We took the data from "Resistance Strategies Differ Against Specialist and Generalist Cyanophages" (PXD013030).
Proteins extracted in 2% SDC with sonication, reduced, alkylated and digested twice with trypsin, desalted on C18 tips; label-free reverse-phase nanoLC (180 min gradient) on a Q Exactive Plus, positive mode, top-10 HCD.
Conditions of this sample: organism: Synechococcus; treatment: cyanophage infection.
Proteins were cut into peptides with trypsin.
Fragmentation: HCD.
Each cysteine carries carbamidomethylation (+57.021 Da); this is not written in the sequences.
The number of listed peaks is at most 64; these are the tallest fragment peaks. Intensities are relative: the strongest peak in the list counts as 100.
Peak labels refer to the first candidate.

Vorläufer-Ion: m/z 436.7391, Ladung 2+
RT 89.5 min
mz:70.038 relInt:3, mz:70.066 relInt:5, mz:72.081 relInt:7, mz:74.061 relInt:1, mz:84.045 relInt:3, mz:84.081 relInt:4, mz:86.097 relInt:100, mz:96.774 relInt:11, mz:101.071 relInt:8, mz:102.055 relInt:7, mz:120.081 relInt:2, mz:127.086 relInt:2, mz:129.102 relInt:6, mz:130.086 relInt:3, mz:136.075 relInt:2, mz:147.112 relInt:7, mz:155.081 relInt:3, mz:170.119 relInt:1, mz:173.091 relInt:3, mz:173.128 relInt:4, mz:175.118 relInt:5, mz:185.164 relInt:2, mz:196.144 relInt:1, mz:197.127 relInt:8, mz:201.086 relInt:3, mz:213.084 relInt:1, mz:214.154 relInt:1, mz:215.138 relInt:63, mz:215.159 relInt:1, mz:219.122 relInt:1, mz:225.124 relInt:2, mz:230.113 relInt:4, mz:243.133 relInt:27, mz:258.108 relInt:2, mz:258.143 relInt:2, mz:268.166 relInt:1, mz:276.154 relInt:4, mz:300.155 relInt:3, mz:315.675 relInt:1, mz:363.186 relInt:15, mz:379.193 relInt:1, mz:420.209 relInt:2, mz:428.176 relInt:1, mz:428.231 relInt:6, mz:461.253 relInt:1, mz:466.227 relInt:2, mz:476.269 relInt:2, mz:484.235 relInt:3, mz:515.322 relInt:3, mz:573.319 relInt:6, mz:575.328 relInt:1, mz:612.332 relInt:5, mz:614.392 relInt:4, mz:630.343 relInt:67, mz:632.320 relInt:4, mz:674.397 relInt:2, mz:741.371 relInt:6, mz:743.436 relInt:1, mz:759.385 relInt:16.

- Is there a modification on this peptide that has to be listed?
  The answer is no.

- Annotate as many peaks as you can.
  147.11: y(1) +K
276.15: y(2) +E
363.19: y(3) +S
476.27: y(4) +L
573.32: y(5) +P
630.34: y(6) +G
315.68: y(6)++
759.39: y(7) +E
243.13: b(2) +LE
300.16: b(3) +G
129.10: y(1)-H2O
130.09: y(1)-NH3
258.14: y(2)-H2O
612.33: y(6)-H2O
741.37: y(7)-H2O
225.12: b(2)-H2O
379.19: b(4)-H2O
215.14: a(2)
127.09: int GP-CO
155.08: int GP
268.17: int GPL
70.07: Imm-P
84.05: Imm-E-H2O
84.08: Imm-K-NH3
86.10: Imm-L/I
102.06: Imm-E

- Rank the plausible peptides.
  LEGPLSEK (0.99)